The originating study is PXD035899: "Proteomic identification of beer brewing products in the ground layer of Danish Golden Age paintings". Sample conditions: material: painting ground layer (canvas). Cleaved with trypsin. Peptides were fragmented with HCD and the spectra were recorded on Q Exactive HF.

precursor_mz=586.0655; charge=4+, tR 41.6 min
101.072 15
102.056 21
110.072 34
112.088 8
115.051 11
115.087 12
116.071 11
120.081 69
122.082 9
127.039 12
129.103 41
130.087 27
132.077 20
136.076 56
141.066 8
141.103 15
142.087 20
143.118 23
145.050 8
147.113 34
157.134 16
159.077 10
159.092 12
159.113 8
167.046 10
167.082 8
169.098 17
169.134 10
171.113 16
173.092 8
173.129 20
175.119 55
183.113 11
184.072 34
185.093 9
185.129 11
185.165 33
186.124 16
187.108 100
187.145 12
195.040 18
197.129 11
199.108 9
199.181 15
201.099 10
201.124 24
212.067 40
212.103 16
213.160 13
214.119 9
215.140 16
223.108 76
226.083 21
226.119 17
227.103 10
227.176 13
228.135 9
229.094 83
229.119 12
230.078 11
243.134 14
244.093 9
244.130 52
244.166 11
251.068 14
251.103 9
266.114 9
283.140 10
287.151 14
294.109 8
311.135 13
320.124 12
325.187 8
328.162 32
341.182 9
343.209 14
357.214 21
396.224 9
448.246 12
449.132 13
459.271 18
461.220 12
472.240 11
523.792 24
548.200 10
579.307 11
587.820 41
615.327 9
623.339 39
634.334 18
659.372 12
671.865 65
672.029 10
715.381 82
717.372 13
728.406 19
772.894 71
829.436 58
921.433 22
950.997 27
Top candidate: NNVIGK[Carboxymethyl]LDSPAQELTFGRPAR
Estimated probability: 0.75
Peak labels:
imm Q 101.07
imm E 102.06
imm R-NH3 112.09
imm F 120.08
y1 175.12
a2 201.10
b2-NH3 212.07
b2 229.09
b3-NH3 311.14
b3 328.16
y3 343.21
internal-IGK[Carboxymethyl] 357.21
y12+++ 448.25
y8++ 459.27
internal-GK[Carboxymethyl]LD 472.24
y9++ 523.79
y10-NH3++ 579.31
y10++ 587.82
y16+++ 615.33
y11++ 623.34
y17+++ 634.33
y12++ 671.87
y18+++ 672.03
y13++ 715.38
y14++ 772.89
y15++ 829.44
y17++ 951.00